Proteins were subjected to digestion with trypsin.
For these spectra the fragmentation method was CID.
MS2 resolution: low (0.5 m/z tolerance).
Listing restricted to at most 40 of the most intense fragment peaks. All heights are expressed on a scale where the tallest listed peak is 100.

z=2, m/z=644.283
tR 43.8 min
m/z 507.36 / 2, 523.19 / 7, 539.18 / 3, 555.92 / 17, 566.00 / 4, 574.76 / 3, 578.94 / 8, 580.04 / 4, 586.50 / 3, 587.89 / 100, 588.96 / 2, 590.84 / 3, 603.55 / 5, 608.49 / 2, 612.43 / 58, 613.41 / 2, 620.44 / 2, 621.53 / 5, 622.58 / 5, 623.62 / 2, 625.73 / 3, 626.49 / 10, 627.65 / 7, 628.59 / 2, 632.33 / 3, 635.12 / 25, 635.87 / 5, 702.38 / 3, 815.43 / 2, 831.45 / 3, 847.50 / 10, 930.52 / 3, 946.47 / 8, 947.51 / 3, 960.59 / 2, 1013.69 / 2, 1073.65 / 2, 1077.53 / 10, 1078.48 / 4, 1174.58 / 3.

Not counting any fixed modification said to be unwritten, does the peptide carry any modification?
Yes. Reportable: oxidation on M3 and oxidation on M10.

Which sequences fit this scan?
IPM[Oxidation]DEYSAAM[Oxidation]K, very high, 98%

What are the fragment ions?
523.19 y5+, 587.89 y10++, 635.12 precursor-H2O++, 815.43 y7+, 930.52 y8+, 1077.53 y9+, 1078.48 y9+ isotope, 1174.58 y10+

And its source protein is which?
Xaa-Pro aminopeptidase (SAMN02745229_03737, A0A1M6EIM7, Butyrivibrio fibrisolvens), residues 355 to 365.

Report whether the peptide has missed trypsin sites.
Missed sites: 0.